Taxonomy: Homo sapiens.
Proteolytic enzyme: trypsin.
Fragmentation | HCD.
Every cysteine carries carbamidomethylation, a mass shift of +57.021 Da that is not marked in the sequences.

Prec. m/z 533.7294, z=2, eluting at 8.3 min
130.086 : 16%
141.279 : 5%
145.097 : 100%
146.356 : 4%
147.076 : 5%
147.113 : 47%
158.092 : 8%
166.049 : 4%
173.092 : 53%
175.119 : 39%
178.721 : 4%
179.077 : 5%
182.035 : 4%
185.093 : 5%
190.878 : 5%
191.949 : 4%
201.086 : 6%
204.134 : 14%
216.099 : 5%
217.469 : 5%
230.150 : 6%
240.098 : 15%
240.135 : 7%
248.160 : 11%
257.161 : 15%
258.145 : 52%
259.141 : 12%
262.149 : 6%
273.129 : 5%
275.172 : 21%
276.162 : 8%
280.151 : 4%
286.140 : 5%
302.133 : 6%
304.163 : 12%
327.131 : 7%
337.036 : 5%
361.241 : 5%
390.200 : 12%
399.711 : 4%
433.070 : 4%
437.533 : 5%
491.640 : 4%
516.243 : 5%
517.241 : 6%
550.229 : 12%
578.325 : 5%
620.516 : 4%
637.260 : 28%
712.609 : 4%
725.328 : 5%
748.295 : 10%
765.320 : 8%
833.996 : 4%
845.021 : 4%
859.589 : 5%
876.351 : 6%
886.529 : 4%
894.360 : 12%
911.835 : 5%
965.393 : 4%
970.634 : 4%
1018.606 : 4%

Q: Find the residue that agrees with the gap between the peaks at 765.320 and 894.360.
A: That is a gap of 129.040, so it matches glutamate (E) (residue mass 129.043).

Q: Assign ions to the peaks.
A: 130.086 (y1-NH3); 145.097 (a2); 147.113 (y1); 173.092 (b2); 201.086 (int(AE)); 216.099 (int(QS)); 257.161 (y2-H2O); 258.145 (y2-NH3); 275.172 (y2); 302.133 (b3); 390.200 (y3); 550.229 (y4); 637.260 (y5); 748.295 (y6-NH3); 765.320 (y6); 876.351 (y7-H2O); 894.360 (y7); 965.393 (y8)

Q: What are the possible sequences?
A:
- TAEQSCDQK, probability 99%